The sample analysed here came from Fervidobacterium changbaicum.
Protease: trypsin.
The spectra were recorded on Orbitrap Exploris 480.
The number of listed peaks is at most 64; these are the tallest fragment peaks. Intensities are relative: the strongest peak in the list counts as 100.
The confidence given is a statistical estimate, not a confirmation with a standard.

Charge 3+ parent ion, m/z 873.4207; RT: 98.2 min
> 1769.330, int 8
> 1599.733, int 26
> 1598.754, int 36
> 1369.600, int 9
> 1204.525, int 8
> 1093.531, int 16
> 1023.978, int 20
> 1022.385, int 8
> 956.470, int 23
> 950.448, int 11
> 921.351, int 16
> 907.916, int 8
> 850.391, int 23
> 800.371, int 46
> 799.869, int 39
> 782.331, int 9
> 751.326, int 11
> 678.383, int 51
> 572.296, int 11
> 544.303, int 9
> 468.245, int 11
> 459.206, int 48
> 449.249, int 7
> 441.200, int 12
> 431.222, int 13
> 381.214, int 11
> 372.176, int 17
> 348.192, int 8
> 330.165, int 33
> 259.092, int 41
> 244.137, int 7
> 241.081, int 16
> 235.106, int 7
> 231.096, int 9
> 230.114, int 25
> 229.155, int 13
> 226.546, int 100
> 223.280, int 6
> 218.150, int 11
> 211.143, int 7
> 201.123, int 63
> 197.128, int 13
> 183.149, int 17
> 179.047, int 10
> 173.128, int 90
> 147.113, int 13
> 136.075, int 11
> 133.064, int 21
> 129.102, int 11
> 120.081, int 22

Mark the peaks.
120.081 = Imm-F, 129.102 = y1-H2O, 136.075 = Imm-Y, 147.113 = y1, 173.128 = a2, 183.149 = internal PI-CO, 201.123 = b2, 211.143 = internal PI, 218.150 = y2, 231.096 = internal EE-CO, 235.106 = internal FS, 241.081 = internal EE-H2O, 259.092 = internal EE, 330.165 = b3, 348.192 = internal IFS, 372.176 = internal IEE, 381.214 = y3, 441.200 = b4-H2O, 459.206 = b4, 468.245 = y4, 572.296 = b5, 678.383 = y6, 799.869 = y13++, 800.371 = y13++ M+1, 850.391 = y14++, 950.448 = y16++, 956.470 = y8, 1023.978 = y17++, 1093.531 = y9

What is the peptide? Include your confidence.
SIEEIFSLTPTC[Carbamidomethyl]FHYDPISYAK
Probability correct: 99%
Other possibilities: n/a

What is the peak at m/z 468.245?
The identity of the m/z 468.245 peak is y4: the last 4 residues (SYAK), charge 1+.

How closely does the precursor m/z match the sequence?
Against the calculated m/z of 873.4210, the error is -0.3 ppm.

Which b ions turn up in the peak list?
b2, b3, b4 and b5.

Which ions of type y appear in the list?
y1, y2, y3, y4, y6, y8, y9, y13, y14, y16 and y17.